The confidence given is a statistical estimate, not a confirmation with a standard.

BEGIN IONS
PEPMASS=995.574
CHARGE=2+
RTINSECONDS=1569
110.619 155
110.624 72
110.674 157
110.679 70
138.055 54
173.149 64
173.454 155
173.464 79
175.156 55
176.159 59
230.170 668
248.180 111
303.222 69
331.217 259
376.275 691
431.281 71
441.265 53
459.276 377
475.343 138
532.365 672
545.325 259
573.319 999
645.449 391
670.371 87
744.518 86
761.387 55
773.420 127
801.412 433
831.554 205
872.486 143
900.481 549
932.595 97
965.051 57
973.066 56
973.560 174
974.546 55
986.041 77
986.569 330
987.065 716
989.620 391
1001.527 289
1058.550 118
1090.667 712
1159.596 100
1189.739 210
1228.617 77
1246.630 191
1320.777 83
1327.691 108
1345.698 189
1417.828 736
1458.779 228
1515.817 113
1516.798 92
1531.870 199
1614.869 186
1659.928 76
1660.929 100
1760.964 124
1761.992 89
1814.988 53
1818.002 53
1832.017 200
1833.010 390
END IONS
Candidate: (tmt)-TQNPMVTGTSVLGVK(tmt)
Assignment confidence: very strong
Mods: a TMT 6/10/11-plex tag on the N-terminus and a TMT 6/10/11-plex tag on K15
Elemental formula: C81[13C]8H154N20[15N]2O26S
Precursor neutral mass: 1989.133 Da
Order taken from the database: none
Fragment matches:
- 230.17: cleaved tag
- 303.22: a_1
- 331.22: b_1
- 376.28: y_1
- 431.28: a_2
- 441.27: b_2-H2O
- 459.28: b_2
- 475.34: y_2
- 532.37: y_3
- 545.33: a_3
- 573.32: b_3
- 645.45: y_4
- 670.37: b_4
- 744.52: y_5
- 773.42: a_5
- 801.41: b_5
- 831.55: y_6
- 872.49: a_6
- 900.48: b_6
- 932.60: y_7
- 986.57: precursor-H2O^2
- 987.07: precursor-NH3^2
- 989.62: y_8
- 1001.53: b_7
- 1058.55: b_8
- 1090.67: y_9
- 1159.60: b_9
- 1189.74: y_10
- 1228.62: b_10-H2O
- 1246.63: b_10
- 1320.78: y_11
- 1327.69: b_11-H2O
- 1345.70: b_11
- 1417.83: y_12
- 1458.78: b_12
- 1531.87: y_13
- 1614.87: b_14
- 1659.93: y_14
- 1660.93: y_14 M+1

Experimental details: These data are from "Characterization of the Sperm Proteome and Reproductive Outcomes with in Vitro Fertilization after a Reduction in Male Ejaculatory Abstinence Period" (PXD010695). This one is from Homo sapiens. The sample: material: sperm from semen; clinical group: normal. The protease used was trypsin. Tandem mass spectra were obtained on Orbitrap Fusion by means of HCD fragmentation.